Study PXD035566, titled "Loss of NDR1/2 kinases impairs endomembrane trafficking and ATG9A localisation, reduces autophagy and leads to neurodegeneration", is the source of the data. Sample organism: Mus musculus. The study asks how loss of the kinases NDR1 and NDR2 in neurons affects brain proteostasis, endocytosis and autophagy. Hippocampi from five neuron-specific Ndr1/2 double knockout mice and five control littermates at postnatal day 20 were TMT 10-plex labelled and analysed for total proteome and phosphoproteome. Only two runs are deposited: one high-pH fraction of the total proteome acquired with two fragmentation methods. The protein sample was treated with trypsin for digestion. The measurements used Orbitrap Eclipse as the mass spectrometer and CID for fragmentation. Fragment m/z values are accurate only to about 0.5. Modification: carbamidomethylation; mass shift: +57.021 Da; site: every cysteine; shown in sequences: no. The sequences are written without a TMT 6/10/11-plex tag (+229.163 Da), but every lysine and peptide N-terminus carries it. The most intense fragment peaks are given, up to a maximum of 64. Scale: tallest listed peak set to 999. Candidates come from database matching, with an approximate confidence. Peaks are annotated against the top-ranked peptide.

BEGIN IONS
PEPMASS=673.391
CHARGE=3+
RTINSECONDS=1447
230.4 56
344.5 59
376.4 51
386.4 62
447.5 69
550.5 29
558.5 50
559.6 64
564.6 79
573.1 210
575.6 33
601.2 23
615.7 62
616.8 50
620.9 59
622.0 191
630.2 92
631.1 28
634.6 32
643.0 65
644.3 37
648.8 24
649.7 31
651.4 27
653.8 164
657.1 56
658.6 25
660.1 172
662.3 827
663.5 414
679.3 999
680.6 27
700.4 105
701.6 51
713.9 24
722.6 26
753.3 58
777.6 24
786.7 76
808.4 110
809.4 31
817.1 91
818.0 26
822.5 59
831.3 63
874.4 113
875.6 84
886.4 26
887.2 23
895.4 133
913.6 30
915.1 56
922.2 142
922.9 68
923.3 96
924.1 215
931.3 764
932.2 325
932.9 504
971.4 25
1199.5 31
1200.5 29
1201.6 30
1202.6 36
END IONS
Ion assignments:
* 662.3 = y4
* 874.4 = y6 +PD
* 660.1 = y8++ +SK
* 817.1 = y11++ +QGE
* 386.4 = b1 +R
* 700.4 = b4 +QGE
* 573.1 = b6++ +SK
* 679.3 = b8++ +PD
* 644.3 = y4-H2O
* 808.4 = y11-NH3++ or y11-H2O++
* 701.6 = b4 M+1
Putative peptide: RQGESKPDSQAK - near certain
PTMs: only the fixed ones | Calculated monoisotopic mass: 2017.1525 Da | Intensity explained: 36% | Bond coverage: 4 of 11 | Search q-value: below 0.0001